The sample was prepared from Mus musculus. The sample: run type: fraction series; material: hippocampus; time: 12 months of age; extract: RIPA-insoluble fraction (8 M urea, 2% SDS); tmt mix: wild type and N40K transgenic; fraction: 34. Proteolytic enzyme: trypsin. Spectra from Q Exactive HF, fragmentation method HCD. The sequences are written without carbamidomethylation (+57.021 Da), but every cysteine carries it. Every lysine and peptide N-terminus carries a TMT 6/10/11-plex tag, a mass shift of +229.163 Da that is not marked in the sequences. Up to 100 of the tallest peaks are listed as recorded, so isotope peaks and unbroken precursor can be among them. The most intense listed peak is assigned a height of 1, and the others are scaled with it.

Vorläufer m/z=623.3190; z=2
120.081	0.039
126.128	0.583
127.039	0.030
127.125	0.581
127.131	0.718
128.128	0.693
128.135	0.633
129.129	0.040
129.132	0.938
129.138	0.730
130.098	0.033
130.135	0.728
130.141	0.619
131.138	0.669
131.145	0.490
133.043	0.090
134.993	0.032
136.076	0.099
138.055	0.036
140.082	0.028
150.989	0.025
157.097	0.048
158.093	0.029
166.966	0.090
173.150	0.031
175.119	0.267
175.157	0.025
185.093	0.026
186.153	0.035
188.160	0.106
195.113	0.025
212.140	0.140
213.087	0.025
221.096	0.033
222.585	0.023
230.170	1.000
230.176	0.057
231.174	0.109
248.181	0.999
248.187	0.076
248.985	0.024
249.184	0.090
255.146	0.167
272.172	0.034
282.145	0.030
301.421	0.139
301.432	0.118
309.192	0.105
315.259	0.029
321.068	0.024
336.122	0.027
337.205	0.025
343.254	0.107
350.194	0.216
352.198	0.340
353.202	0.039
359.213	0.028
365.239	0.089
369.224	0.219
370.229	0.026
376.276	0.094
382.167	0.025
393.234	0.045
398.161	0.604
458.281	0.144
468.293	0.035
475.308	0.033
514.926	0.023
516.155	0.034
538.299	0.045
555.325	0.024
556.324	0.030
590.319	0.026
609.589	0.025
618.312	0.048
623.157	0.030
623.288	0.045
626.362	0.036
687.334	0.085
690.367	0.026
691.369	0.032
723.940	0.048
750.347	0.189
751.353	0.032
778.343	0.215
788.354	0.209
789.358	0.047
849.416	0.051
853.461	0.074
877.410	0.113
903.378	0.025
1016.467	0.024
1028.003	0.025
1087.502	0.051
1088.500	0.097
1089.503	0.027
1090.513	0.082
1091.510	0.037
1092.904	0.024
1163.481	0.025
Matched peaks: 175.119 (y1 +R), 272.172 (y2 +P), 369.224 (y3 +P), 468.293 (y4 +V), 788.354 (y6 +CC), 903.378 (y7 +N[Deamidated]), 343.254 (b1 +I), 458.281 (b2 +N[Deamidated]), 618.312 (b3 +C), 778.343 (b4 +C), 877.410 (b5 +V), 158.093 (y1-17), 255.146 (y2-17), 352.198 (y3-17), 315.259 (a1), 590.319 (a3), 750.347 (a4), 849.416 (a5), 133.043 (immonium C(cam)), 230.170 (intact tag), 126.128 (reporter), 127.125 (reporter), 127.131 (reporter), 128.128 (reporter), 128.135 (reporter), 129.129 (reporter), 129.132 (reporter), 129.138 (reporter), 130.135 (reporter), 130.141 (reporter), 131.138 (reporter), 131.145 (reporter), 231.174 (intact tag isotope), 353.202 (y3-17 isotope), 370.229 (y3 isotope), 751.353 (a4 isotope), 789.358 (y6 isotope)
Likeliest peptide: IN[Deamidated]CCVPPR [very strong, 99%]
Elemental formula: C49[13C]4H89N14[15N]O15S2
Intensity explained: 70%
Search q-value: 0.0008
Protein's organism: Mus musculus
Neutral mass: 1244.623 Da
Order not fixed by the main ion series: none